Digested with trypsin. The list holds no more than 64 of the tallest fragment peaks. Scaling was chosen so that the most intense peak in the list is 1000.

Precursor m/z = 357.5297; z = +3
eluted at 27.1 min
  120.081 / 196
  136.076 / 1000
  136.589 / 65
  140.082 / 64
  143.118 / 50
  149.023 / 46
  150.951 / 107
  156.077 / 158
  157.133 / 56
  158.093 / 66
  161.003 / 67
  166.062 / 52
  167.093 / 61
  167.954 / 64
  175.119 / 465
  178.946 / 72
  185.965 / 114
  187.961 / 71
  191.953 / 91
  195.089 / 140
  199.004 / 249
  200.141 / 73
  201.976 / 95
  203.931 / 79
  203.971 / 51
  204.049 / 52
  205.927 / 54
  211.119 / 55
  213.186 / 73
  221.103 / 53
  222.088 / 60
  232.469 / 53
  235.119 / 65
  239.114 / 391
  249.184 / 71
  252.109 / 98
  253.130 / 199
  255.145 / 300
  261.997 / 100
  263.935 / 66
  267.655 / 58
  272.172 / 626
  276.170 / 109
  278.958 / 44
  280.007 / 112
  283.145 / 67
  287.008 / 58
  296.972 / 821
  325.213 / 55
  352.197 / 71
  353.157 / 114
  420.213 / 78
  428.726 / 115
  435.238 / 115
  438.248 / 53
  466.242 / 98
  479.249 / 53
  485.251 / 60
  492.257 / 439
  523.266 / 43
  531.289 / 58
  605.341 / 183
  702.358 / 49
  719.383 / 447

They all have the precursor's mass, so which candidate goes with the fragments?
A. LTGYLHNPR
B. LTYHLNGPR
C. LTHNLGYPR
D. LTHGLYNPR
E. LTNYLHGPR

C, namely LTHNLGYPR. Matched b and y ions stand at 6 for A, 5 for B, 11 for C, 7 for D and 6 for E.

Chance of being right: 99%
Ion assignments: 136.076 [imm. Y], 272.172 [y2], 175.119 [y1], 719.383 [y6], 492.257 [y4], 239.114 [int. TH], 255.145 [y2-NH3], 605.341 [y5], 428.726 [y7^2+], 435.238 [y3], 353.157 [int. THN], 252.109 [int. HN], 466.242 [b4], 420.213 [y7-NH3^2+], 352.197 [b3], 158.093 [y1-NH3], 136.589 [y2^2+], 211.119 [int. TH-CO], 221.103 [int. TH-H2O], 479.249 [y8^2+], 438.248 [a4], 702.358 [y6-NH3]